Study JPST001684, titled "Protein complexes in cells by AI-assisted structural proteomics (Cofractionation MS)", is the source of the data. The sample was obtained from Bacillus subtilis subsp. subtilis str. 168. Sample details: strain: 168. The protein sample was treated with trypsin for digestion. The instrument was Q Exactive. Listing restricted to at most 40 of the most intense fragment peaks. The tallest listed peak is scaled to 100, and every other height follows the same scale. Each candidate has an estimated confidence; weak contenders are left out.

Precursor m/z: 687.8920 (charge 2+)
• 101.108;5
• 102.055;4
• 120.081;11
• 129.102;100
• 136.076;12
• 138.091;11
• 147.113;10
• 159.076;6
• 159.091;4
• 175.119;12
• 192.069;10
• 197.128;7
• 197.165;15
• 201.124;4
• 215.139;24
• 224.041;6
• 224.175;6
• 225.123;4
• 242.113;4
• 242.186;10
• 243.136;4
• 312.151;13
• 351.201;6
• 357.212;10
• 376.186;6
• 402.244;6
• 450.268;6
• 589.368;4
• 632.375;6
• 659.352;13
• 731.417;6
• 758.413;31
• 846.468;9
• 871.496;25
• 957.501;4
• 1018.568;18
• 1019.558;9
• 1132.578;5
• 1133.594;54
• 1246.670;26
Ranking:
  KLDFLVQELNR: 99%
PTMs: none; Elemental formula: C62H103N17O18; Monoisotopic mass: 1373.7667 Da; Share of listed intensity explained: 51%; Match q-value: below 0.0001; Residues the ladder does not order: Q7-E8, L9-N10
Peak assignments: y1+ (175.119), y3+ (402.244), y5+ (659.352), y6+ (758.413), y7+ (871.496), y8+ (1018.568), y9+ (1133.594), y10+ (1246.670), b2+ (242.186), b3+ (357.212), b2-H2O+ (224.175), a1+ (101.108), EL-CO internal (215.139), EL-H2O internal (225.123), EL internal (243.136), LDF internal (376.186), Imm-E (102.055), Imm-F (120.081)